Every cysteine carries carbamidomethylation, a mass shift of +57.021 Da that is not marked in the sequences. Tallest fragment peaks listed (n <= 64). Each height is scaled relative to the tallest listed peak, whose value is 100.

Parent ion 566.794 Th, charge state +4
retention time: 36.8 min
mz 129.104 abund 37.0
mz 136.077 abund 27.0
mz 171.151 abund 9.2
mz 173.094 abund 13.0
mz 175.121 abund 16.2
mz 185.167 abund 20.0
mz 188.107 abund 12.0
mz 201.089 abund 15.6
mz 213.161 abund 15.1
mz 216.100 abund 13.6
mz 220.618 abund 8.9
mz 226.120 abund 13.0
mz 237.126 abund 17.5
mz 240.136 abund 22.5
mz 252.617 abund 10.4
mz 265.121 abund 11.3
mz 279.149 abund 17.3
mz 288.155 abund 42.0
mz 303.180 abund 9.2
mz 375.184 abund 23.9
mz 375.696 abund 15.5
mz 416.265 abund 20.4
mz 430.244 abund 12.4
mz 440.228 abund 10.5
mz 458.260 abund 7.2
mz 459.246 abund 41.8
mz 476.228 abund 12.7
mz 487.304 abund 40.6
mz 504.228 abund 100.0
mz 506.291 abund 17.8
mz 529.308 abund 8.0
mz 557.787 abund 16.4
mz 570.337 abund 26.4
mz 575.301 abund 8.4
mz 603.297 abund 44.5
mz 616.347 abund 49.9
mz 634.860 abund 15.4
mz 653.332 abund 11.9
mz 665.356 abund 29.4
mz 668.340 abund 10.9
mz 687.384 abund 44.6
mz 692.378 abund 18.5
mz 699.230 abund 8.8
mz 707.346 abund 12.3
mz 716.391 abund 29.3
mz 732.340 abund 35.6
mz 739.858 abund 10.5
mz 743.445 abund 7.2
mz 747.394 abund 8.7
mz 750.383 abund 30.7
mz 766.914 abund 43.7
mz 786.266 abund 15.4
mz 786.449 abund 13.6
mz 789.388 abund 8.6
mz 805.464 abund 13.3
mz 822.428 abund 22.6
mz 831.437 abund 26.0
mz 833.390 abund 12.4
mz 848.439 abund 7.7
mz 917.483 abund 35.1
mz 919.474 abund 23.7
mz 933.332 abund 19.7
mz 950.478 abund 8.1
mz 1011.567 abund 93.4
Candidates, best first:
1) RAM[Oxidation]EVETYEKPQVAEALQR (confident)
PTMs: oxidation on M3
Chemical formula: C96H158N28O33S
Theoretical neutral mass: 2263.1267 Da
Bond coverage: 15 of 18
Measured neutral mass: 2263.147 Da
Annotation: 136.077 imm. Y, 173.094 int AE-28, 175.121 y1, 201.089 int AE, 226.120 int PQ, 237.126 int TY-28, 252.617 b4^2, 265.121 int TY, 303.180 y2, 375.184 b3, 416.265 y3, 440.228 b4-64, 487.304 y4, 504.228 b4, 506.291 y9^2, 570.337 y10^2, 575.301 a5, 603.297 b5, 616.347 y5, 634.860 y11^2, 668.340 b6-64, 687.384 y6, 716.391 y12^2, 732.340 b6, 739.858 b12^2, 766.914 y13^2, 786.449 y7, 789.388 b13^2, 822.428 y14-18^2, 831.437 y14^2, 833.390 b7, 1011.567 y9

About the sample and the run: The sample material stems from Homo sapiens. The method of fragmentation was HCD.